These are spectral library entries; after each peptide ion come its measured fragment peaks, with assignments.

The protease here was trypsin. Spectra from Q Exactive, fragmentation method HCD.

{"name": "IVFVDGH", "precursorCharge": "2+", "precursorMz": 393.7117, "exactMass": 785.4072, "ions": {"110.07": [35, "H immonium"],"120.08": [39, "F immonium"],"125.07": 8,"129.10": 22,"130.09": 14,"136.08": 18,"144.08": 13,"147.11": 20,"149.02": 21,"156.08": [83, "y1"],"159.09": 6,"175.12": 17,"183.15": 6,"185.16": [100, "a2"],"195.09": [8, "y2-H2O"],"208.04": 12,"208.06": 9,"213.10": [49, "y2"],"213.16": [22, "b2"],"218.15": 6,"219.15": [22, "int. VF-CO"],"219.96": 20,"223.15": 7,"237.98": 24,"247.14": [10, "int. VF"],"256.14": 6,"264.96": 6,"276.03": 21,"284.14": 8,"294.04": 13,"301.86": 10,"310.11": [12, "y3-H2O"],"328.12": [53, "y3"],"350.18": 6,"358.07": 23,"427.19": [21, "y4"],"556.25": [9, "y5-H2O"],"574.26": [38, "y5"],"673.34": 6,"688.43": 7}}
Chance of being right: 0.90
Other possibilities: LVFVDGH, probability 0.10